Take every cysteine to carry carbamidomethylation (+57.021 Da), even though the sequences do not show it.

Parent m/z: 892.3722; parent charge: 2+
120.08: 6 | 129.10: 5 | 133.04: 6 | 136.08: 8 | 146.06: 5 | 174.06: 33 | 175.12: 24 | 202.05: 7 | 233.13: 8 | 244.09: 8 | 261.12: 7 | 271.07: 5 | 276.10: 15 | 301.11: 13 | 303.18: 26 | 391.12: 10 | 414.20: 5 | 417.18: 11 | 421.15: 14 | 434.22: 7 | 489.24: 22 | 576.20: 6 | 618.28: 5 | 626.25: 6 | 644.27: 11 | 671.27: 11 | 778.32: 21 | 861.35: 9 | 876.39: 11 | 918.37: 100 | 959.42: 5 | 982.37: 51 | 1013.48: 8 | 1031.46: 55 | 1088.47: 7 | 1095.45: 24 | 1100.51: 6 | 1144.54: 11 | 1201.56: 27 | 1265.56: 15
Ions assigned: 175.12 -> y(1); 303.18 -> y(2); 489.24 -> y(4); 618.28 -> y(5); 778.32 -> y(6); 982.37 -> y(8); 1095.45 -> y(9); 1265.56 -> y(11); 276.10 -> b(2); 391.12 -> b(3); 576.20 -> b(5); 861.35 -> y(7)-CH4SO; 918.37 -> y(8)-CH4SO; 1031.46 -> y(9)-CH4SO; 1144.54 -> y(10)-CH4SO; 1201.56 -> y(11)-CH4SO; 671.27 -> b(6)-H2O; 301.11 -> int DQG; 414.20 -> int DQGL; 133.04 -> C(cam) immonium
Best hit: GW[+31.9898]DQGLIGM[+15.9949]CEGEQR
How sure: 0.90
PTMs: dioxidation on W2 and oxidation on M9
Intensity explained: 72%
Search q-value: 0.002
Order taken from the database: G1-W2, G8-M9, G12-E13

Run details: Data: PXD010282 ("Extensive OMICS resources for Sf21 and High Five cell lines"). The study's record names Spodoptera frugiperda and Trichoplusia ni. Sample details: strain: Sf21; material: cells; extract: tryptic peptides, high pH reversed-phase prefractionated; method: MaxQuant Andromeda peak list, HCD FTMS. Digestion of the proteins employed trypsin. The software merged each recognised isotope cluster into one peak at charge 1.